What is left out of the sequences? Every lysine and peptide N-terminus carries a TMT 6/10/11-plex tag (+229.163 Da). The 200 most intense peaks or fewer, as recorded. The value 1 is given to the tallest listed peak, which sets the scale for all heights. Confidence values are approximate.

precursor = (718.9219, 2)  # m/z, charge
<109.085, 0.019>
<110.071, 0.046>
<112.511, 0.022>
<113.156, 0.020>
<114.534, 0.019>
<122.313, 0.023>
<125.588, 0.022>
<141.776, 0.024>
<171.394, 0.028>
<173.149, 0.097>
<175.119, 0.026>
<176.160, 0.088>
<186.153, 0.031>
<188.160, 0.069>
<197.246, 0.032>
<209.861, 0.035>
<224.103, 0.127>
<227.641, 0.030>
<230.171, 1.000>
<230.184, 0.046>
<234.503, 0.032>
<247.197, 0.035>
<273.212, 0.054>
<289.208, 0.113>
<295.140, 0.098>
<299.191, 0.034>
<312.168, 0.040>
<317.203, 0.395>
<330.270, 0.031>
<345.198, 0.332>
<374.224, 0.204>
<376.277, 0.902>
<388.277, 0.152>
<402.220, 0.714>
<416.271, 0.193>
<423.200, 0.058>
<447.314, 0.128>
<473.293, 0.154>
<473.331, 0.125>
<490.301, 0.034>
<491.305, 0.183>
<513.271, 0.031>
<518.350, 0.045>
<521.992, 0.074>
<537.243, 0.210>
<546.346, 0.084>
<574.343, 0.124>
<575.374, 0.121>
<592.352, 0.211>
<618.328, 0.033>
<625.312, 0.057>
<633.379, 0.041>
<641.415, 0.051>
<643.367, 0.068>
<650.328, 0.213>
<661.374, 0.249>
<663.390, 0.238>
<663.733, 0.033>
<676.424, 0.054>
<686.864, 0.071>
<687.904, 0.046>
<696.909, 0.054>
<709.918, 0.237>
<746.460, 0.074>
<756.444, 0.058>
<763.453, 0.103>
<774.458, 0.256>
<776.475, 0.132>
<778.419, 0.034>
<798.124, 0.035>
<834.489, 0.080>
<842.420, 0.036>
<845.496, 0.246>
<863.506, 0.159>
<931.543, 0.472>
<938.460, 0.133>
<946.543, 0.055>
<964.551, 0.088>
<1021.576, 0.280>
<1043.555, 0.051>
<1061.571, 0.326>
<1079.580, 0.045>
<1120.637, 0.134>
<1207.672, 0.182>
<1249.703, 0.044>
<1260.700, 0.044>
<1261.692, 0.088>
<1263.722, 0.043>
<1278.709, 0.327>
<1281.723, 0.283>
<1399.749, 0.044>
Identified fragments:
| m/z | ion |
|---|---|
| 376.277 | y1 +K |
| 491.305 | y2 +D |
| 592.352 | y3 +T |
| 663.390 | y4 +A |
| 776.475 | y5 +L |
| 863.506 | y6 +S |
| 964.551 | y7 +T |
| 1021.576 | y8 +G |
| 1120.637 | y9 +V |
| 317.203 | b1 +S |
| 416.271 | b2 +V |
| 473.293 | b3 +G |
| 574.343 | b4 +T |
| 661.374 | b5 +S |
| 774.458 | b6 +L |
| 845.496 | b7 +A |
| 946.543 | b8 +T |
| 1061.571 | b9 +D |
| 643.367 | b5-H2O |
| 756.444 | b6-H2O |
| 1043.555 | b9-H2O |
| 289.208 | a1 |
| 388.277 | a2 |
| 546.346 | a4 |
| 633.379 | a5 |
| 746.460 | a6 |
| 709.918 | parent-H2O++ |
| 230.171 | tag ion |
Best candidate: SVGTSLATDK (prob. 0.99)
Modified residues: only the fixed ones
Formula: C56[13C]8H111N13[15N]2O21
Precursor neutral mass: 1435.829 Da
Residues whose order the peaks leave open: none

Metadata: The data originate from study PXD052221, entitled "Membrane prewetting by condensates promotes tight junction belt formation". The sample analysed here came from Canis lupus familiaris. Sample details: strain: MDCK-II. Proteolysis was carried out with trypsin. Instrument of acquisition: Orbitrap Fusion Lumos.